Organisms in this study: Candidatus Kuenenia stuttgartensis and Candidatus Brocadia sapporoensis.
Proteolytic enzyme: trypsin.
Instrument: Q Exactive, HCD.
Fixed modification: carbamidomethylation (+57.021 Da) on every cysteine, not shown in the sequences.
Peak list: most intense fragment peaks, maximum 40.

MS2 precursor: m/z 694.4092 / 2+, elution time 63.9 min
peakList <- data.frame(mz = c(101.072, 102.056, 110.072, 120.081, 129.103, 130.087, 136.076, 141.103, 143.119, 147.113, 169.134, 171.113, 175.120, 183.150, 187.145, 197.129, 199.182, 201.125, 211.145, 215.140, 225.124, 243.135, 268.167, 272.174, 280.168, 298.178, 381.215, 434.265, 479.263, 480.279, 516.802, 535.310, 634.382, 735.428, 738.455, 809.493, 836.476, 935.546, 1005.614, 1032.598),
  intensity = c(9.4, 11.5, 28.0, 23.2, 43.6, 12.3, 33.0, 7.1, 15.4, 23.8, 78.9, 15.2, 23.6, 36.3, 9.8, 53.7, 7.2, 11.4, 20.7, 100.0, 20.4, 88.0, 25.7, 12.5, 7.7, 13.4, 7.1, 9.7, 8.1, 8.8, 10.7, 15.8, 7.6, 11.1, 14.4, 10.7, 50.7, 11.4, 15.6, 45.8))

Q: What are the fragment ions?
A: a1 at 102.056 | y1-H2O at 129.103 | y1-NH3 at 130.087 | y1 at 147.113 | int PV-CO at 169.134 | int LP-CO at 183.150 | int PV at 197.129 | int VT at 201.125 | int LP at 211.145 | a2 at 215.140 | b2-H2O at 225.124 | b2 at 243.135 | int PVT-H2O at 280.168 | int PVT at 298.178 | y4 at 434.265 | y10++ at 516.802 | y5 at 535.310 | y6 at 634.382 | y7 at 735.428 | y8 at 836.476 | y9 at 935.546 | y10 at 1032.598

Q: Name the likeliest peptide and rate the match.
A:
- ELLPVTTVTTSVK 0.99